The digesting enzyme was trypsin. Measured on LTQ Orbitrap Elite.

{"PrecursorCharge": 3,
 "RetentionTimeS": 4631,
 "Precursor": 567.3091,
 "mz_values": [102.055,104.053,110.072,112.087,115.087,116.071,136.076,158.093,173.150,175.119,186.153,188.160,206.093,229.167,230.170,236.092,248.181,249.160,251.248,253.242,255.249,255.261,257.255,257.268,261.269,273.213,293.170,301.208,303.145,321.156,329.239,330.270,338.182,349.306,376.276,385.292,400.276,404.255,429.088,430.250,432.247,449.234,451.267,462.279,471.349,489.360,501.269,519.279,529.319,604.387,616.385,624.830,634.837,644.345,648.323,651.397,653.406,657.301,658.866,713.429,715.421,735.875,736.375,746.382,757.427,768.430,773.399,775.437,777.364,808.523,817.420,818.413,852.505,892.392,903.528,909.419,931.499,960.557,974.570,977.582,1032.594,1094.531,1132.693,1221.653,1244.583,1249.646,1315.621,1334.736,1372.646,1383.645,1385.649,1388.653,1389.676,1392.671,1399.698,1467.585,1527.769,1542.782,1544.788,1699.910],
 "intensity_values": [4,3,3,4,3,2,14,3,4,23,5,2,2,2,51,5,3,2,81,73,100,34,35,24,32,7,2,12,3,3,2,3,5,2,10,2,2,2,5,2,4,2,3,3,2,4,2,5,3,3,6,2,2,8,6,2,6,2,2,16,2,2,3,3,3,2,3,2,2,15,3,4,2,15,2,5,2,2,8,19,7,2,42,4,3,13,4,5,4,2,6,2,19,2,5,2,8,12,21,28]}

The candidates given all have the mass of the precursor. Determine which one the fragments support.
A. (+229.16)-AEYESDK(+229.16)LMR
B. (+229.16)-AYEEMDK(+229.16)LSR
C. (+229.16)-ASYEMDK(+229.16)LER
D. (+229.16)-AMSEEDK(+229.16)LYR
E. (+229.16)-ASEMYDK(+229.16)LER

Candidate D.

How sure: very high
Assignments: intact tag 230.170; precursor 1699.910; y1 175.119; y4 808.523; b6 892.392; imm(Y) 136.076; b7 1249.646; b1 301.208; a1 273.213; b4 648.323; y2 338.182; y9 1399.698; b3 519.279; a7 1221.653; imm(R-NH3) 112.087; b2 432.247; imm(E) 102.055; imm(M) 104.053; y2-NH3 321.156; y1-NH3 158.093; y3 451.267; y5++ 462.279; a2 404.255; b5 777.364; b3-H2O 501.269; y8++ 634.837